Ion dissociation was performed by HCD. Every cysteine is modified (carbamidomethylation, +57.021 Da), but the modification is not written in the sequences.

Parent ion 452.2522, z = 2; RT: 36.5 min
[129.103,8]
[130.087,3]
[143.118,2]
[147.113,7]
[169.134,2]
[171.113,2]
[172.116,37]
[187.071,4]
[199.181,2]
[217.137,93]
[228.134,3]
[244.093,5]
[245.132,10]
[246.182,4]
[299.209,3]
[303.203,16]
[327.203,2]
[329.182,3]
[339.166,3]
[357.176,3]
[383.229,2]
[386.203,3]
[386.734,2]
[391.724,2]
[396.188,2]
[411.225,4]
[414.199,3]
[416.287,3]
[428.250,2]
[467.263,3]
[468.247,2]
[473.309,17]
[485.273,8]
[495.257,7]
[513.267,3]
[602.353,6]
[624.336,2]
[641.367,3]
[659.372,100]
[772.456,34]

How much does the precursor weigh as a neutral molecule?
By the relation M = (m/z − 1.00728) × 2, M is 902.490 Da.

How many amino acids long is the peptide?
9 residues in total.

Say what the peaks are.
147.113 = y1 +K; 246.182 = y2 +V; 303.203 = y3 +G; 416.287 = y4 +L; 473.309 = y5 +G; 602.353 = y6 +E; 659.372 = y7 +G; 772.456 = y8 +L; 386.734 = y8^2+; 245.132 = b2 +ML; 129.103 = y1-H2O; 130.087 = y1-NH3; 641.367 = y7-H2O; 217.137 = a2; 143.118 = internal LG-CO; 171.113 = internal LG; 187.071 = internal GE; 228.134 = internal GLG; 244.093 = internal GEG; 327.203 = internal GLGV; 357.176 = internal LGEG

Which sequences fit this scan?
MLGEGLGVK
Chance of being right: 0.99

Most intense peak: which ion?
The peak at m/z 659.372 belongs to y7, i.e. the last 7 residues (GEGLGVK), charge 1+.

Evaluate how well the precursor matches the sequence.
By calculation the m/z is 452.2520, which means an error of +0.3 ppm.